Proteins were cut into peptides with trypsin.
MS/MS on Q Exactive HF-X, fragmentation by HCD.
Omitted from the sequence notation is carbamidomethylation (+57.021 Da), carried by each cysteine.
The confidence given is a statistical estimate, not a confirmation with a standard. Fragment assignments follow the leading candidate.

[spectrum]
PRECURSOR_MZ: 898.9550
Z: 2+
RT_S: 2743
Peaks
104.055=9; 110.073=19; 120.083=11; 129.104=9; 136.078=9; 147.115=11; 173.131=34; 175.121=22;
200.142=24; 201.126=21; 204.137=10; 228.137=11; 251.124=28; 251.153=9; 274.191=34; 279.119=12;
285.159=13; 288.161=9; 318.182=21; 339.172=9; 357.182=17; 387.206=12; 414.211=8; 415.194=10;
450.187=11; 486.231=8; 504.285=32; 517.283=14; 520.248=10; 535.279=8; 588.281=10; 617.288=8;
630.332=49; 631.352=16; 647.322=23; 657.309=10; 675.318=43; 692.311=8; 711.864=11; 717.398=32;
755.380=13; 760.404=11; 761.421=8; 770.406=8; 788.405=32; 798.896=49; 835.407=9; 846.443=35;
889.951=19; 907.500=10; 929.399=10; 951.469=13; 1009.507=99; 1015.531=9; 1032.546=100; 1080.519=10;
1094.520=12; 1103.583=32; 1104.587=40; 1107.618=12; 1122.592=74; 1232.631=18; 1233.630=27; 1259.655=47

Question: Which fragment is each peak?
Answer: 175.121 (y1); 274.191 (y2); 517.283 (y4); 717.398 (y6); 846.443 (y7); 1009.507 (y8); 1122.592 (y9); 1259.655 (y10); 630.332 (y10^2); 711.864 (y11^2); 755.380 (y12^2); 798.896 (y13^2); 201.126 (b2); 288.161 (b3); 675.318 (b6); 788.405 (b7); 951.469 (b8); 1080.519 (b9); 1104.587 (y9-H2O); 357.182 (b4-H2O); 520.248 (b5-H2O); 657.309 (b6-H2O); 173.131 (a2); 647.322 (a6); 760.404 (a7); 889.951 (precursor-H2O^2); 200.142 (int IN-CO); 228.137 (int IN); 251.153 (int HL); 110.073 (immonium H); 136.078 (immonium Y)

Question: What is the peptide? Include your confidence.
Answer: SISSYHLYESINEVR - firm

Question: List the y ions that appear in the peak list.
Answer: y1, y2, y4, y6, y7, y8, y9, y10, y11, y12 and y13.

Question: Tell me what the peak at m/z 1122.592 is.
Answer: m/z 1122.592 = y9; the last 9 residues (LYESINEVR), charge 1+.

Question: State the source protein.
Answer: Single-stranded-DNA-specific exonuclease RecJ (recJ, A0AAW9JRD0, Carnobacterium maltaromaticum), residues 393 to 407.